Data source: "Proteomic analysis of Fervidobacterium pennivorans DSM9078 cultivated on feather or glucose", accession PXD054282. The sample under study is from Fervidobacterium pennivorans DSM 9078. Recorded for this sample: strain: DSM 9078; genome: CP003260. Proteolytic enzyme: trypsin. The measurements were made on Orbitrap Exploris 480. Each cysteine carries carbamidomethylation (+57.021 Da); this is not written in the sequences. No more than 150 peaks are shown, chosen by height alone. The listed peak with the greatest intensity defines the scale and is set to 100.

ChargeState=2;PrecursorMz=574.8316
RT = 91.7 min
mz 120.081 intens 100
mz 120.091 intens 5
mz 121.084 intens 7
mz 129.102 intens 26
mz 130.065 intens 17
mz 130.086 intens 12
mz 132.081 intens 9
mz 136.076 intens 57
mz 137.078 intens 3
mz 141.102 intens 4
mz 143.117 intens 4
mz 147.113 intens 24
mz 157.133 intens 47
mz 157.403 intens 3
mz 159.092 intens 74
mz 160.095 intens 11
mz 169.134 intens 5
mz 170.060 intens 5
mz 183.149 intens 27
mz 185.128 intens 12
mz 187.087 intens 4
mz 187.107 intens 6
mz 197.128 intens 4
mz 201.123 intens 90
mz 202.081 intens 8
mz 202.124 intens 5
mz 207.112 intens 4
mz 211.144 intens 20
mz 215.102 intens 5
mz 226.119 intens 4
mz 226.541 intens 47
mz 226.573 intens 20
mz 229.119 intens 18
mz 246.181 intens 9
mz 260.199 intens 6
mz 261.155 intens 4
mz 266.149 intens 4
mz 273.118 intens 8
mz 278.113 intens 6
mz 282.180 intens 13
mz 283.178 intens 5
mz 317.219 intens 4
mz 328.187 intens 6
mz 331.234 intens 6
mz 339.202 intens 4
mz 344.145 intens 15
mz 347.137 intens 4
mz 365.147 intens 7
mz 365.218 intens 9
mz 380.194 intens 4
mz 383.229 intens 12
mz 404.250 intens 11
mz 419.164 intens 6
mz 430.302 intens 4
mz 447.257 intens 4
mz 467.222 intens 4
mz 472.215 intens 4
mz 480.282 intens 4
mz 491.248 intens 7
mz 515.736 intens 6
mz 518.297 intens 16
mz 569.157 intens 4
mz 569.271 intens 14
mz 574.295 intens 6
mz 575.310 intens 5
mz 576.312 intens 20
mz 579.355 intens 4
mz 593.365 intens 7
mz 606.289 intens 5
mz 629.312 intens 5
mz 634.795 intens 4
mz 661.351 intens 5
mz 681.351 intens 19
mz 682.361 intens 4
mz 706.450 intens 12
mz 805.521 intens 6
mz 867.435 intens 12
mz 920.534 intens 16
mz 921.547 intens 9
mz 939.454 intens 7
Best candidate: DIDVLYVALK [0.99]
Modified residues: none
Mass error: -0.2 ppm
Intensity explained: 30%
From protein: DUF2179 domain-containing protein (Ferpe_0217, H9UA25)
Taxon: Fervidobacterium pennivorans
Annotation:
  129.102 y1-H2O
  130.086 y1-NH3
  136.076 immonium Y
  137.078 immonium Y isotope
  147.113 y1
  201.123 a2
  202.124 a2 isotope
  229.119 b2
  260.199 y2
  328.187 internal IDV
  331.234 y3
  344.145 b3
  430.302 y4
  447.257 internal LYVA
  491.248 internal DVLY
  593.365 y5
  706.450 y6
  805.521 y7